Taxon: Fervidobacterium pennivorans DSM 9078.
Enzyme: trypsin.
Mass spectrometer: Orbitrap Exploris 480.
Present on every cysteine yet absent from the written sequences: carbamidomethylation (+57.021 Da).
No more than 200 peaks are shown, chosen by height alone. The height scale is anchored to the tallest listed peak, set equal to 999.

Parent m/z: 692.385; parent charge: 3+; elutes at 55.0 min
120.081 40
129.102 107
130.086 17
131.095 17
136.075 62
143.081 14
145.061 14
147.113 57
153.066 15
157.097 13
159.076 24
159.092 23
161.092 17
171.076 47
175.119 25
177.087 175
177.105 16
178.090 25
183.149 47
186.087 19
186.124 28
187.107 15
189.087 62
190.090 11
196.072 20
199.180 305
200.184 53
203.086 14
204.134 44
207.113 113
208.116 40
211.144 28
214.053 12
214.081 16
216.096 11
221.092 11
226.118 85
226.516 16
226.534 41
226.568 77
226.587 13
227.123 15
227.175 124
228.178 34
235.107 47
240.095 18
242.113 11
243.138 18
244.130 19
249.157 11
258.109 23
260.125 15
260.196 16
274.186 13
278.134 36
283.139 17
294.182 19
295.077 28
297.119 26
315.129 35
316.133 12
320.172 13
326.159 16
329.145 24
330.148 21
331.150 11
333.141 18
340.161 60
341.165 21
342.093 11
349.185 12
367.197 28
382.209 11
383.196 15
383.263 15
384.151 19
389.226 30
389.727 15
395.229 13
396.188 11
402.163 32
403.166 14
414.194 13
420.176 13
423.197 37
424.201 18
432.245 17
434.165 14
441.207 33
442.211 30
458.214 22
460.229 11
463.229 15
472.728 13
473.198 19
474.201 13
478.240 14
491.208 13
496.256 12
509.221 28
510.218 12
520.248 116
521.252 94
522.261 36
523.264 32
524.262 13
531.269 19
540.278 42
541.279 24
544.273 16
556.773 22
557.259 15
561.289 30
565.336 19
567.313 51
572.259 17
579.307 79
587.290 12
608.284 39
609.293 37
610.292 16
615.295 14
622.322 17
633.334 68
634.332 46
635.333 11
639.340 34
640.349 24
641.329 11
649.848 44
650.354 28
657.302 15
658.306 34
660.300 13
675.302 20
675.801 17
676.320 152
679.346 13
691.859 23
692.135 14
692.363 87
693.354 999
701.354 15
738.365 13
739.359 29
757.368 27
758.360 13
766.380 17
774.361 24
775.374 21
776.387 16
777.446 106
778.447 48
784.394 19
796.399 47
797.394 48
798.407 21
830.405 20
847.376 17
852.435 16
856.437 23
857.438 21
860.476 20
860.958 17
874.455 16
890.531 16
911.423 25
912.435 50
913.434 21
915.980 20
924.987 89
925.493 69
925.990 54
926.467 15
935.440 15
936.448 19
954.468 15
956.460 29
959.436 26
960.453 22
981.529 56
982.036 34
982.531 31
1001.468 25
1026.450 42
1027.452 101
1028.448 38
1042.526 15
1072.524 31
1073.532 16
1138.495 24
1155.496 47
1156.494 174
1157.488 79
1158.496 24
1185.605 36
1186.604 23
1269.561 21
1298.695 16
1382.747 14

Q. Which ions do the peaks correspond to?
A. 147.113 y1 +K | 204.134 y2 +G | 367.197 y3 +Y | 567.313 y5 +SL | 777.446 y7 +PI | 389.226 y7 2+ | 890.531 y8 +L | 860.476 y15 2+ | 924.987 y16 2+ +E | 981.529 y17 2+ +I | 227.175 b2 +II | 1185.605 b10 | 1298.695 b11 +L | 649.848 b11 2+ | 129.102 y1-H2O | 130.086 y1-NH3 | 186.124 y2-H2O | 187.107 y2-NH3 | 349.185 y3-H2O | 915.980 y16-H2O 2+ | 520.248 b9-H2O 2+ | 641.329 b11-NH3 2+ | 199.180 a2 | 136.075 imm. Y | 200.184 a2 isotope | 228.178 b2 isotope | 389.727 y7 2+ isotope | 650.354 b11 2+ isotope | 778.447 y7 isotope | 925.493 y16 2+ isotope | 925.990 y16 2+ 2nd isotope | 982.036 y17 2+ isotope | 982.531 y17 2+ 2nd isotope | 1186.604 b10 isotope

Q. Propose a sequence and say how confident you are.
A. IIEEERETGKLPISLYGK
Match probability: 99%
Looks chimeric with: LLEDDYLGGSGSR (2+), giving 175.119 y1 | 633.334 y7 | 911.423 y9 | 1026.450 y10 | 1155.496 y11